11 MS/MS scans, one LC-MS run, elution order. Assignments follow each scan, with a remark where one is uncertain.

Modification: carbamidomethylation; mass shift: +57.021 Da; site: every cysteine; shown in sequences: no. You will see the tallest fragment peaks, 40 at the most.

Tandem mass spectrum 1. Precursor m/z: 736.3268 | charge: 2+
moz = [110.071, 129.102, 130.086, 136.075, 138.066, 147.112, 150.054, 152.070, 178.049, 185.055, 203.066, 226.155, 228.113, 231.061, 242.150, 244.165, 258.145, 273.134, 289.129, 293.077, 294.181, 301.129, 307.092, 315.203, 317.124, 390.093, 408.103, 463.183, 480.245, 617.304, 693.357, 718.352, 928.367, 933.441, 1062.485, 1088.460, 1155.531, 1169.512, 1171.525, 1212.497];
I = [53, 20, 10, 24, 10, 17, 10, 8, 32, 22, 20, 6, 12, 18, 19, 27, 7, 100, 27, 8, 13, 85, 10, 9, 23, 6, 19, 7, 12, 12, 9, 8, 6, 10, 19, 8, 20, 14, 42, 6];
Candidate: HYP(+15.99)YSDGTGYAPK
Match confidence: speculative
Interpreted peaks:
147.11,y1+
244.17,y2+
315.20,y3+
693.36,y7+
1171.53,y11+
301.13,b2+
129.10,y1-H2O+
130.09,y1-NH3+
226.16,y2-H2O+
273.13,a2+
185.06,int SD-H2O
203.07,int SD
110.07,immonium H
136.08,immonium Y

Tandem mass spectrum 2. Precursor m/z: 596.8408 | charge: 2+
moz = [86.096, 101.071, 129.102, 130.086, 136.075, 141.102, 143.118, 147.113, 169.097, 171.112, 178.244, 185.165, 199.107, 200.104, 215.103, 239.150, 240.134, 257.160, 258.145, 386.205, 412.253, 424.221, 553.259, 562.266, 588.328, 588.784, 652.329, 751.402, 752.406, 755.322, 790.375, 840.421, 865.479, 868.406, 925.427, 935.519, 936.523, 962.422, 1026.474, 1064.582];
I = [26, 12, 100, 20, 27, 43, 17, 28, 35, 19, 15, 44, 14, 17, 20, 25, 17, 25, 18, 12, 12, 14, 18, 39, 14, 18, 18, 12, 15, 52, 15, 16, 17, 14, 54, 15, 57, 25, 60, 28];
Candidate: KQAIVTFEQK selected as M+1
Match confidence: good
Interpreted peaks:
147.11,y1+
652.33,y5+
751.40,y6+
935.52,y8+
257.16,b2+
129.10,y1-H2O+
130.09,y1-NH3+
258.15,y2-NH3+
386.21,y3-H2O+
239.15,b2-H2O+
240.13,b2-NH3+
412.25,int QAIV
86.10,immonium L/I
101.07,immonium Q
752.41,y6+ iso1
936.52,y8+ iso1

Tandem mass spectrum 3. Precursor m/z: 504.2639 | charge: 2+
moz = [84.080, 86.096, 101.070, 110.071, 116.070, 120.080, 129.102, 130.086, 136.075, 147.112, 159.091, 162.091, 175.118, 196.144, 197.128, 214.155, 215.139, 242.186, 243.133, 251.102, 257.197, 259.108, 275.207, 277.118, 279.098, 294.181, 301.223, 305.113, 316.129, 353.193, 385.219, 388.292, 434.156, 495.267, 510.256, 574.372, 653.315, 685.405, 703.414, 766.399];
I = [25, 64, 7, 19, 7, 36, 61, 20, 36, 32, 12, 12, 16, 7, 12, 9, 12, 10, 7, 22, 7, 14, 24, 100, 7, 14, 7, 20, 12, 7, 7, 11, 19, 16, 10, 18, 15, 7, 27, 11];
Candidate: (+26.02)-DYEWIKK
Match confidence: good
Interpreted peaks:
147.11,y1+
275.21,y2+
388.29,y3+
574.37,y4+
703.41,y5+
305.11,b2+
434.16,b3+
129.10,y1-H2O+
130.09,y1-NH3+
257.20,y2-H2O+
685.41,y5-H2O+
277.12,a2+
242.19,int IK
316.13,int EW
84.08,immonium K-NH3
86.10,immonium L/I
136.08,immonium Y
159.09,immonium W

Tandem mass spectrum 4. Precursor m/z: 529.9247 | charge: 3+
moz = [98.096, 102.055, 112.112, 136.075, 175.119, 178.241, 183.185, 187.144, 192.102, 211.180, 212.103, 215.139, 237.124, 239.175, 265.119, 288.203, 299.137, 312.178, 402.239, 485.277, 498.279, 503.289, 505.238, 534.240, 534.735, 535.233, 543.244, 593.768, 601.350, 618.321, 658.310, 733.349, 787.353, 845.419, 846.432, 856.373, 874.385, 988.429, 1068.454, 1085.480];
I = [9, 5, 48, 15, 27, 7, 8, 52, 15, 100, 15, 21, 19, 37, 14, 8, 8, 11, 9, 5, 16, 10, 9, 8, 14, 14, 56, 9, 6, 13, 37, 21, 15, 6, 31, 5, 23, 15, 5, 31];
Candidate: (+26.02)-VIYTPNSECSVHR
Match confidence: good
Interpreted peaks:
175.12,y1+
312.18,y2+
498.28,y4+
658.31,y5+
787.35,y6+
874.39,y7+
988.43,y8+
1085.48,y9+
543.24,y9++
593.77,y10++
239.18,b2+
402.24,b3+
503.29,b4+
856.37,y7-H2O+
1068.45,y9-NH3+
534.24,y9-H2O++
534.74,y9-NH3++
485.28,b4-H2O+
98.10,a1+
211.18,a2+
212.10,int PN
237.12,int YT-CO
265.12,int YT
299.14,int PNS
102.06,immonium E
136.08,immonium Y
535.23,y9-NH3++ iso1

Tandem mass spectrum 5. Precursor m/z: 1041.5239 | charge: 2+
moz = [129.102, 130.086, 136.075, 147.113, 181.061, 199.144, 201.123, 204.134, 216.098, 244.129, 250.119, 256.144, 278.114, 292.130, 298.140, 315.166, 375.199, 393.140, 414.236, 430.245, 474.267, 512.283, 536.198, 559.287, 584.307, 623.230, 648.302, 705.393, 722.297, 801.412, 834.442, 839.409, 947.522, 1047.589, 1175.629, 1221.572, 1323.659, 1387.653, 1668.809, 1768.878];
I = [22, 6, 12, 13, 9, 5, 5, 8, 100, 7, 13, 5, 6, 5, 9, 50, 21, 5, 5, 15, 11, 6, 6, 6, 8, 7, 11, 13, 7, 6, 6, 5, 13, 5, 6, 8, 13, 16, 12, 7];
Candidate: SQVVSDYQEVLEKEW(+15.99)VK
Match confidence: fair
Interpreted peaks:
147.11,y1+
705.39,y5+
834.44,y6+
947.52,y7+
1175.63,y9+
1668.81,y13+
216.10,b2+
315.17,b3+
414.24,b4+
129.10,y1-H2O+
130.09,y1-NH3+
430.25,y3-H2O+
559.29,y4-H2O+
298.14,b3-NH3+
199.14,int VV
292.13,int YQ
536.20,int DYQE
136.08,immonium Y

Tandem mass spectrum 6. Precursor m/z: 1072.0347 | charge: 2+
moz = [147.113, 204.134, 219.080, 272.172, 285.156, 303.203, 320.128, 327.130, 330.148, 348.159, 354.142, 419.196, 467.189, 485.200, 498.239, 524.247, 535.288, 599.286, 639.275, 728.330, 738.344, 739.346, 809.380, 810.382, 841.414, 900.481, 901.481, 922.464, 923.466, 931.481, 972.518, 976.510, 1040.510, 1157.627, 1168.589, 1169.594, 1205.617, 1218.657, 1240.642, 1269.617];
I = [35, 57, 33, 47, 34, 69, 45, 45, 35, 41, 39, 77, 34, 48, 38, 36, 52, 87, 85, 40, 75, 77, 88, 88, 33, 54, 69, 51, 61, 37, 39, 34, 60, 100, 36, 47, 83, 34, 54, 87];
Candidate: NGIFDQTTAQSFRDNVLSK selected as M+2
Match confidence: speculative
Interpreted peaks:
147.11,y1+
285.16,b3+
976.51,y17-H2O++

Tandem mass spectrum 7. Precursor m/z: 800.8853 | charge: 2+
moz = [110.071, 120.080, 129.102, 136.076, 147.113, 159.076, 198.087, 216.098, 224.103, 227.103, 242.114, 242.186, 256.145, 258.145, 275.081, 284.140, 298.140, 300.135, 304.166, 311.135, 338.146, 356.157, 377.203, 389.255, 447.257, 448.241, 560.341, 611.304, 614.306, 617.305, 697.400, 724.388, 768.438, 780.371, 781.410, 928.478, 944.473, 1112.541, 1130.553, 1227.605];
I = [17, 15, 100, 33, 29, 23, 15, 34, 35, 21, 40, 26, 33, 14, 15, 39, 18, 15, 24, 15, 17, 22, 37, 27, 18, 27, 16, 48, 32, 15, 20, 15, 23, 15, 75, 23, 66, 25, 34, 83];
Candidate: GTTNPW(+15.99)FGLYATEK
Match confidence: fair
Interpreted peaks:
147.11,y1+
377.20,y3+
448.24,y4+
611.30,y5+
724.39,y6+
781.41,y7+
928.48,y8+
1130.55,y9+
1227.61,y10+
614.31,y10++
159.08,b2+
129.10,y1-H2O+
258.15,y2-H2O+
1112.54,y9-H2O+
242.11,b3-H2O+
356.16,b4-H2O+
198.09,int TN-H2O
216.10,int TN
300.14,int PW(+15.99)
617.31,int PW(+15.99)FGL
780.37,int PW(+15.99)FGLY
120.08,immonium F
136.08,immonium Y

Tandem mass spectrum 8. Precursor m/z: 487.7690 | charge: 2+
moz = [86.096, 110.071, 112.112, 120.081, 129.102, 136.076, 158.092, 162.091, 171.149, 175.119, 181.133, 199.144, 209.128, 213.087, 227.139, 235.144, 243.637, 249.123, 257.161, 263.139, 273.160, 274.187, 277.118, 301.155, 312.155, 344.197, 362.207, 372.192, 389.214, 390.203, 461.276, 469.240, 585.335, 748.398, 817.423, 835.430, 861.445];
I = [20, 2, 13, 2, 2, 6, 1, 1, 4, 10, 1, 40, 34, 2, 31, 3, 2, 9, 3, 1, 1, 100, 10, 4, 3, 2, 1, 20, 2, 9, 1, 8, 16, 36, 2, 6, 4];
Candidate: (+26.02)-ISYVPDVR
Match confidence: good
Interpreted peaks:
175.12,y1+
274.19,y2+
389.21,y3+
243.64,y4++
585.34,y5+
748.40,y6+
835.43,y7+
227.14,b2+
390.20,b3+
158.09,y1-NH3+
257.16,y2-NH3+
469.24,y4-NH3+
817.42,y7-H2O+
209.13,b2-H2O+
372.19,b3-H2O+
112.11,a1+
199.14,a2+
362.21,a3+
213.09,int PD
235.14,int YV-CO
263.14,int YV
312.16,int VPD
86.10,immonium L/I
136.08,immonium Y

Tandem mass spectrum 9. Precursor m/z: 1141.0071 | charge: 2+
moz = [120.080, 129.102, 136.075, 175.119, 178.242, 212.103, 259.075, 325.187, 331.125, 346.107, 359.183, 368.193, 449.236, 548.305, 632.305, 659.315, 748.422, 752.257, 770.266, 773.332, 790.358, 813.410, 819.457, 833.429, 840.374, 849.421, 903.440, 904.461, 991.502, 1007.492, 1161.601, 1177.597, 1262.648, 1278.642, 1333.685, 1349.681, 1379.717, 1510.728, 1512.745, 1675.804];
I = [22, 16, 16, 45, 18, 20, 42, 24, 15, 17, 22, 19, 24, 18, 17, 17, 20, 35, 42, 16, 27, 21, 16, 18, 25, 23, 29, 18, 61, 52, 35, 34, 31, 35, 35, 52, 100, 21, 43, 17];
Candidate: EWDYTFADYYIHTGELEK selected as M+1
Match confidence: tentative
Interpreted peaks:
813.41,y7+
129.10,y1-H2O+
659.32,y6-NH3+
120.08,immonium F
136.08,immonium Y

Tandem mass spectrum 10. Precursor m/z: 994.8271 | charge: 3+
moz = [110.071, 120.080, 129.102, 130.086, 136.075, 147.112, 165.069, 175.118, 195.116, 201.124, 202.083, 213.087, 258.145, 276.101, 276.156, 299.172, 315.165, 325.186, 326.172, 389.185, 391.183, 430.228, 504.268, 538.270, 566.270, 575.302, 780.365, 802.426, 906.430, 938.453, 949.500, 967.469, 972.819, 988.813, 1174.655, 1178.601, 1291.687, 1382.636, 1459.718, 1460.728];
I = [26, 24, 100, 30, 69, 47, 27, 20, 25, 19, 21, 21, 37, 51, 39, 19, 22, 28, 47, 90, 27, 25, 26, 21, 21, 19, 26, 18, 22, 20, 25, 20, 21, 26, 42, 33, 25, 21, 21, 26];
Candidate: GKENHDVYM(+15.99)QLDKDLTQFLNALDEK selected as M+2
Match confidence: good
Interpreted peaks:
147.11,y1+
276.16,y2+
391.18,y3+
504.27,y4+
575.30,y5+
802.43,y7+
949.50,y8+
1178.60,y10+
1291.69,y11+
315.17,b3+
566.27,b5+
780.37,b7+
129.10,y1-H2O+
130.09,y1-NH3+
258.15,y2-H2O+
1382.64,b12-CH4SO+
538.27,a5+
972.82,precursor-CH4SO+++
276.10,int M(+15.99)Q
299.17,int LNA
389.19,int M(+15.99)QL
110.07,immonium H
120.08,immonium F
136.08,immonium Y

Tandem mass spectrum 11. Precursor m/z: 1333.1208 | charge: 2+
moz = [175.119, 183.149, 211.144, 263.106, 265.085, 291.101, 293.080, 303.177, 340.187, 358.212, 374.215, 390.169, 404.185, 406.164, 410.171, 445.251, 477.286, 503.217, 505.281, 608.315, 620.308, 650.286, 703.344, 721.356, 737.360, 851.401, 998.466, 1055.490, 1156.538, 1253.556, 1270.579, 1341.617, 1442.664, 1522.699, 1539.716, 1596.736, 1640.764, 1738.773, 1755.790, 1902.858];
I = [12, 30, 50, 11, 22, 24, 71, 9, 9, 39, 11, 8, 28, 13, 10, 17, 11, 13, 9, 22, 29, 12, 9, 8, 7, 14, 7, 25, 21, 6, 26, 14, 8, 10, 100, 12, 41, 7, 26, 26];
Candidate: M(+31.99)EIPLFFDTPTANTGFNEYAAQR
Match confidence: good
Interpreted peaks:
175.12,y1+
303.18,y2+
374.22,y3+
445.25,y4+
608.32,y5+
737.36,y6+
851.40,y7+
998.47,y8+
1055.49,y9+
1156.54,y10+
1270.58,y11+
1341.62,y12+
1442.66,y13+
1539.72,y14+
1640.76,y15+
1755.79,y16+
1902.86,y17+
293.08,b2+
406.16,b3+
503.22,b4+
1253.56,y11-NH3+
1522.70,y14-NH3+
1738.77,y16-NH3+
265.09,a2+
183.15,int IP-CO
211.14,int IP
340.19,int EIP
358.21,int PLF
410.17,int FFD
505.28,int PLFF
620.31,int PLFFD
721.36,int PLFFDT

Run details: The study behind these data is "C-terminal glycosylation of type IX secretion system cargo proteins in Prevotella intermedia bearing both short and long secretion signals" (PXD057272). Taxonomy: Prevotella intermedia ATCC 25611 = DSM 20706. The digestion used trypsin. Data were collected on Orbitrap Fusion Lumos.